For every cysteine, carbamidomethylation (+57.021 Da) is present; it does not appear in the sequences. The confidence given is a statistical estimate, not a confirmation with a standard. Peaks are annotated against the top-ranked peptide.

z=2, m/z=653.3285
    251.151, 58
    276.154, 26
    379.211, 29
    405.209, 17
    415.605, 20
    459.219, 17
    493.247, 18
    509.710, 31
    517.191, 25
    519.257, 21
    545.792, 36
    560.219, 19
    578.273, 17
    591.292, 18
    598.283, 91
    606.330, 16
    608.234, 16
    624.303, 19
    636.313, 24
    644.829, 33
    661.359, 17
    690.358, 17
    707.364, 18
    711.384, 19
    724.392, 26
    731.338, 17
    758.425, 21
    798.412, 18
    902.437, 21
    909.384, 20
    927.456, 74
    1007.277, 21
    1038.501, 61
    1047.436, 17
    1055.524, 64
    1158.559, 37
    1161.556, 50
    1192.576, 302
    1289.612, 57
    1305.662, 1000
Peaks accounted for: 1305.662: precursor, 1192.576: y10, 598.283: y5, 927.456: y8, 1055.524: y9, 1038.501: y9-NH3, 251.151: b2, 644.829: precursor-NH3²⁺, 379.211: b3, 276.154: y2, 519.257: y9-H2O²⁺, 902.437: b8, 711.384: y6, 798.412: y7, 690.358: b6-H2O
Proposed sequence: IHQESIGHQEK (almost certain, 99%)
PTMs: none
Elemental formula: C55H88N18O19
Monoisotopic mass: 1304.6473 Da
Precursor error: -3.7 ppm
Share of listed intensity explained: 76%
Peptide ends: one end was not made by the enzyme
Order taken from the database: G7-H8, E10-K11

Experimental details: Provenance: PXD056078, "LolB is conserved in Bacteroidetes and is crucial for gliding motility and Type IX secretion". Sample origin: Flavobacterium johnsoniae. The peptides come from proteins digested with trypsin. Analysis was carried out on timsTOF Pro.